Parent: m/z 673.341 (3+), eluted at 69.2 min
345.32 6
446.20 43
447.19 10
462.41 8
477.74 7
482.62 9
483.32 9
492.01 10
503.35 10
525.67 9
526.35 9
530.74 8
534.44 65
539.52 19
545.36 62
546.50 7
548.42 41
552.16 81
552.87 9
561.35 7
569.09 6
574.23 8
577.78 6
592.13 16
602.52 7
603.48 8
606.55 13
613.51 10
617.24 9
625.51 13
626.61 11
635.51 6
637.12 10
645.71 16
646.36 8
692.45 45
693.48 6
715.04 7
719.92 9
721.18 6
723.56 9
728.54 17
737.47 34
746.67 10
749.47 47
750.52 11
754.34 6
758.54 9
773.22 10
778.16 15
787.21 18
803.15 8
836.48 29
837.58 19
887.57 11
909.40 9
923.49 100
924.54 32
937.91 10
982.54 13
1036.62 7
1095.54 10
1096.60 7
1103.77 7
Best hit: SGGPDLH(cam)NFISSGFVTLGR (70%) / SGGPD(cam)LHNFISSGFVTLGR (5%) / something else (25%)
The site of the modification is ambiguous.
Measured neutral mass: 2017.001 Da
What each peak is for the leading candidate:
- 345.32: y3
- 446.20: y4
- 447.19: y4 iso1
- 462.41: y9^2+
- 539.52: b10-H2O^2+
- 545.36: y5
- 546.50: y5 iso1
- 548.42: b10^2+
- 574.23: y15^3+
- 592.13: b11^2+ or y11^2+
- 606.55: y16^3+
- 635.51: b12^2+
- 692.45: y6
- 693.48: y6 iso1
- 728.54: b14-H2O^2+
- 737.47: b14^2+
- 746.67: y13^2+
- 749.47: y7
- 750.52: y7 iso1
- 787.21: b15^2+
- 803.15: y14^2+
- 836.48: y8
- 923.49: y9
- 924.54: y9 iso1
- 982.54: b9
- 1036.62: y10
- 1095.54: b10
- 1096.60: b10 iso1

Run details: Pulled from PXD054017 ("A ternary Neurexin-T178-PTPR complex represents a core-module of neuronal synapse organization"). The study covers Mus musculus and Rattus norvegicus. Sample conditions: material: brain membrane fraction; treatment: affinity purification with anti-RTN4R; method: Orbitrap Elite, CID top10. Enzyme used for proteolysis: trypsin. Fragment m/z values are accurate only to about 0.5.